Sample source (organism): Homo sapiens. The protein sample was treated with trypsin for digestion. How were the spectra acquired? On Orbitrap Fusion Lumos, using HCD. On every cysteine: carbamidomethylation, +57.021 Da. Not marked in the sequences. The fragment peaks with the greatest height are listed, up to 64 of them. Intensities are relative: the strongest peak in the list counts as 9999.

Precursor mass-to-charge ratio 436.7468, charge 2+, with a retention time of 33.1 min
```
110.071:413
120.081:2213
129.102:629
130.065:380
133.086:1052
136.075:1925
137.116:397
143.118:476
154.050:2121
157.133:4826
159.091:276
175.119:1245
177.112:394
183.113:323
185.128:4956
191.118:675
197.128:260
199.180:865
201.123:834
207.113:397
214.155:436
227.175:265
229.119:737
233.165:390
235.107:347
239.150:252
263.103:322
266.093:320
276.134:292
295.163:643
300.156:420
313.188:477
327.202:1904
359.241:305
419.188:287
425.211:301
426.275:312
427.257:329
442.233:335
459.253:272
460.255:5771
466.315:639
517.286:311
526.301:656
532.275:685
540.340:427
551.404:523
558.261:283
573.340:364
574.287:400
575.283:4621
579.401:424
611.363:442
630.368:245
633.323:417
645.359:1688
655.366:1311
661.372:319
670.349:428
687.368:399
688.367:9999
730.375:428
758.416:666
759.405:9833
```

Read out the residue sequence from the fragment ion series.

In neutral form, the 2+ precursor at m/z 436.7468 has a mass of 871.479 Da.

y ions: C-terminus first, starting mass water plus a proton (19.018):
y ion 313.188: +294.170 = an unresolved gap
y ion 460.255: +147.067 = F
y ion 575.283: +115.028 = D
y ion 759.405: +184.122 = a gap that may be A + L/I (this step gives no order)
Remaining mass between the last y ion and MH+: 113.08 = L/I

b series, reading in from the N-terminus, initial value a proton (1.007):
b2 185.128: +184.121 = a gap that may be A + L/I (this step gives no order)
b ion 688.367: +503.239 = an unresolved gap
The last b ion falls 166.11 short of MH+ minus water, which corresponds to R(+10.01)

Between the cleavages of b 185.128 and y 759.405, by the precursor mass: 71.04 = A
Between the cleavages of b 185.128 and y 575.283, by the precursor mass: 113.08 = L/I
Between the cleavages of b 688.367 and y 313.188, by the precursor mass: 128.06 = Q

The peptide in the match is IALDFQR[Label:13C(6)15N(4)], at 871.479 Da by calculation. Caveat: nothing in these steps tells L from I.

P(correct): 0.99
Fragment assignments:
- 120.081: imm. F
- 157.133: a2
- 185.128: b2
- 201.123: int LD-28
- 229.119: int LD
- 235.107: int DF-28
- 263.103: int DF
- 276.134: int FQ
- 300.156: int ALD
- 313.188: y2
- 460.255: y3
- 558.261: y4-17
- 575.283: y4
- 688.367: b6
- 759.405: y6